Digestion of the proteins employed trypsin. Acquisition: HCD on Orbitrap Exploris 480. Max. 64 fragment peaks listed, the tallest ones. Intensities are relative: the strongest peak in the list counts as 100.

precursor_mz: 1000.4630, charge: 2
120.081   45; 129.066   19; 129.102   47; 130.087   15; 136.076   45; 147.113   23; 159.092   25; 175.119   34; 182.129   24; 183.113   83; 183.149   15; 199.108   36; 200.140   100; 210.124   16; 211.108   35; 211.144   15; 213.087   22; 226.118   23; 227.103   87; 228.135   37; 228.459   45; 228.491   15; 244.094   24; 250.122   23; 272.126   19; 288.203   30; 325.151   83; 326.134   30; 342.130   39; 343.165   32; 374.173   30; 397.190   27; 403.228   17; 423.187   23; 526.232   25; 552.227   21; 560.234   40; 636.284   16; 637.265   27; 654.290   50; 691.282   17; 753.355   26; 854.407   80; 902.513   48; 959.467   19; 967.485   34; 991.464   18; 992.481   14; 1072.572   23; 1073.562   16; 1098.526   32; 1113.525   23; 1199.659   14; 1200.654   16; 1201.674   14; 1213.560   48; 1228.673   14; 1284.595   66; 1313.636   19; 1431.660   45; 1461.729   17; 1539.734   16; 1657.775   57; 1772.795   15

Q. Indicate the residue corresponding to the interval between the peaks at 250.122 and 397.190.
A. Gap of 147.068 observed, consistent with residue mass 147.068 for phenylalanine (F).

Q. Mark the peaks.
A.
y1	147.11
y2	250.12
y3	397.19
y4	526.23
y5	654.29
y6	753.36
y7	854.41
y8	967.49
y9	1098.53
y10	1213.56
y11	1284.60
y12	1431.66
y14	1657.78
y15	1772.80
b2	228.14
b3	343.17
y1-H2O	129.10
y1-NH3	130.09
y5-H2O	636.28
y5-NH3	637.27
b2-H2O	210.12
b2-NH3	211.11
b3-H2O	325.15
b3-NH3	326.13
b4-NH3	423.19
b5-NH3	552.23
a2	200.14
parent-H2O++	991.46
PE-CO internal	199.11
DP internal	213.09
PE internal	227.10
DPE internal	342.13
PEF internal	374.17
PEFAD internal	560.23
Imm-F	120.08

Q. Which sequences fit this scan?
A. QVDPEFADMITVQEFCK, probability 0.99

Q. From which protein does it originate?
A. Kinesin-like protein KIF23 (KIF23, Q02241), residues 190 to 206.

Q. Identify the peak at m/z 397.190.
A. The signal at m/z 397.190 is annotated y3: the last 3 residues (FCK), charge 1+.